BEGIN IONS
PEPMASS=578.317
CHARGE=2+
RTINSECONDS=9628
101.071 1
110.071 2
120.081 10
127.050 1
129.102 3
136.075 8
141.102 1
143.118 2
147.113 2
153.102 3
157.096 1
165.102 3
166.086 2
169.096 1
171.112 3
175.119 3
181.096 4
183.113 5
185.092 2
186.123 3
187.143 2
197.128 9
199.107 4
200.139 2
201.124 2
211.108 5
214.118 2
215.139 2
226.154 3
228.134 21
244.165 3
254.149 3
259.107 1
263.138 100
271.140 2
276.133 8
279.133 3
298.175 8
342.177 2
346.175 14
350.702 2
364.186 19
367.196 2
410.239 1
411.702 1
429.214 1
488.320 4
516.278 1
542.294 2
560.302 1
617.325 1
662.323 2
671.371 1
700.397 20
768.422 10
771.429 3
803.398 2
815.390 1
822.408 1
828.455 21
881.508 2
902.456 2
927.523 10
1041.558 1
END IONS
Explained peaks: {"175.119": "y1 +R", "488.320": "y4 +VTL", "700.397": "y6 +PD", "350.702": "y6++", "771.429": "y7 +A", "828.455": "y8 +G", "927.523": "y9 +V", "1041.558": "y10 +N", "228.134": "b2 +LN", "211.108": "b2-NH3", "367.196": "b4-NH3", "200.139": "a2", "271.140": "internal NVG", "342.177": "internal NVGA"}
Best hit: LNVGAPDVTLR selected as M+1
Certainty: highly likely, 85%
Competing matches: something else (less likely, 15%)
PTMs: none | Source protein: Neuroblast differentiation-associated protein AHNAK (AHNAK, Q09666) | Taxon: Homo sapiens | Observed mass: 1154.619 Da (M+1 peak) | Order not fixed by the main ion series: P6-D7, V8-L10

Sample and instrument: Organism of origin: Homo sapiens. Conditions of this sample: fraction: 06. The digestion used trypsin. Fragmentation by HCD.